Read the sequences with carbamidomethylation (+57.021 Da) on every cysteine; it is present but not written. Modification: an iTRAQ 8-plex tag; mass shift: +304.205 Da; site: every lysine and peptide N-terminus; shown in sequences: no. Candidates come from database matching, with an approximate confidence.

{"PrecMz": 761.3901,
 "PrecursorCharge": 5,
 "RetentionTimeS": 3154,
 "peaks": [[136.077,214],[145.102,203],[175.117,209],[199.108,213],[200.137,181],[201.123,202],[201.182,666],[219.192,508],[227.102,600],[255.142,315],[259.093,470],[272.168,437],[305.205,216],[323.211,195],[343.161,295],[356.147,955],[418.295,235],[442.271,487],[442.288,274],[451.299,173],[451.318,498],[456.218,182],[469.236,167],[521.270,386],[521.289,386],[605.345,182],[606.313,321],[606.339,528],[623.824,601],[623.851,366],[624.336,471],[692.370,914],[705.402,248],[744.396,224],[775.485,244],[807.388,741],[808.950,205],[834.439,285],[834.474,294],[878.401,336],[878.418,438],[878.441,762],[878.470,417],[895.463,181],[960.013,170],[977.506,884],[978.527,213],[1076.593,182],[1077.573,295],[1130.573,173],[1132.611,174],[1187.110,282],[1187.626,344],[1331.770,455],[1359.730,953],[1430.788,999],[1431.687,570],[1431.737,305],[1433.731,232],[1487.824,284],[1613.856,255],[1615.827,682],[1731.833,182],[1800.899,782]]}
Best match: TDSRPSIANLAGENSVIDNLPEEVVAN[Deamidated]SYGLPR, 98%
Modified residues: deamidation on N27
Chemical formula: C156[13C]7H264N45[15N]O58
Calculated mass: 3801.9328 Da
Precursor mass error: -4.9 ppm
Cleavages seen: 16 of 32
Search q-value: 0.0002
Neutral mass: 3801.914 Da
Fragment ions: imm. Y = 136.077; y1 = 175.117; PE-CO internal = 199.108; SI internal = 201.123; PE internal = 227.102; y2-NH3 = 255.142; EE internal = 259.093; y2 = 272.168; IDN internal = 343.161; y4 = 442.271; DSRP internal = 456.218; b2 = 521.289; y5 = 605.345; b9²⁺ = 623.851; y6 = 692.370; b12²⁺ = 744.396; y7 = 807.388; y8 = 878.441; y9 = 977.506; y10 = 1076.593; b8 = 1132.611; y11-H2O = 1187.626; b10 = 1359.730; b11 = 1430.788; y13 = 1431.687; b12 = 1487.824; b15-NH3 = 1800.899

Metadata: Source organism: Arachis hypogaea. Experimental condition: run type: fraction series; material: shell; extract: high-pH reversed-phase peptide fraction; itraq channels: mixed treatment conditions. The digestion used trypsin. Data acquired on TripleTOF 5600.